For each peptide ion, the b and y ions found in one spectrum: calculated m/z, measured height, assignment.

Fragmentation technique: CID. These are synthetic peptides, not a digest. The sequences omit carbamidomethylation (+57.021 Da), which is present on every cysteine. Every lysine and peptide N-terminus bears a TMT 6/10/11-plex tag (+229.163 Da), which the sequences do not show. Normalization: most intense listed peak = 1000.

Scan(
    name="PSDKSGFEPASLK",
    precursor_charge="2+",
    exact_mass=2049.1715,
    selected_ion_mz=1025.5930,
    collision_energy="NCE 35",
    msms=[(761.46,1000,"y10^2+"),(744.48,760,"y5"),(1306.70,540,"b8"),(1521.90,460,"y10"),(529.28,430,"b3"),(376.28,250,"y1"),(1674.91,210,"b12"),(837.96,190,"b12^2+"),(1164.65,160,"y9"),(1177.66,160,"b7"),(653.86,120,"b8^2+"),(886.54,110,"b4"),(1077.61,110,"y8"),(1474.79,110,"b10"),(489.36,90,"y2"),(781.42,90,"b11^2+"),(973.57,90,"b5"),(576.39,80,"y3"),(873.52,80,"y6"),(737.90,60,"b10^2+"),(1561.83,60,"b11"),(702.38,50,"b9^2+"),(647.43,40,"y4"),(1030.59,40,"b6"),(414.26,30,"b2"),(510.80,30,"y7^2+"),(818.97,30,"y11^2+"),(1636.93,30,"y11"),(1723.96,30,"y12"),(589.33,20,"b7^2+"),(862.49,20,"y12^2+"),(437.27,10,"y6^2+"),(1403.76,10,"b9")]
)

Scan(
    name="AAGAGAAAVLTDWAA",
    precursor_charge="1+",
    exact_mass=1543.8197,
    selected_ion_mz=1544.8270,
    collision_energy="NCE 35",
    msms=[(1198.66,1000,"b12"),(869.50,580,"b9"),(1455.78,510,"b14"),(770.44,490,"b8"),(982.59,370,"b10"),(1384.74,340,"b13"),(699.40,300,"b7"),(628.36,220,"b6"),(1083.64,160,"b11"),(557.32,110,"b5"),(500.30,60,"b4")]
)

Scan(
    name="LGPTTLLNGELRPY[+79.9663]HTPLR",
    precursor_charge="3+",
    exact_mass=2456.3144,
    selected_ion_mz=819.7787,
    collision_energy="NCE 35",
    msms=[(747.95,1000,"b12^2+"),(963.44,650,"y7"),(616.82,280,"y9^2+"),(709.85,250,"y11^2+"),(766.87,220,"y12^2+"),(1225.70,220,"b10"),(560.28,160,"y8^2+"),(1142.11,160,"b18^2+"),(986.52,150,"b15^2+"),(1058.04,150,"y18^2+"),(385.26,140,"y3"),(796.47,140,"b13^2+"),(1029.53,120,"y17^2+"),(343.25,100,"b1"),(699.42,100,"b5"),(925.59,100,"b7"),(1039.63,90,"b8"),(1119.55,80,"y8"),(400.28,70,"b2"),(681.34,70,"y10^2+"),(812.51,70,"b6"),(917.99,70,"b14^2+"),(1096.66,70,"b9"),(486.30,60,"y4"),(623.36,60,"y5"),(930.48,60,"y15^2+"),(981.00,60,"y16^2+"),(1338.78,60,"b11"),(598.38,50,"b4"),(1037.04,50,"b16^2+"),(879.96,40,"y14^2+"),(1085.57,40,"b17^2+"),(433.70,30,"y6^2+"),(482.23,30,"y7^2+"),(866.39,30,"y6"),(1494.88,30,"b12"),(1232.63,10,"y9"),(1418.69,10,"y11")]
)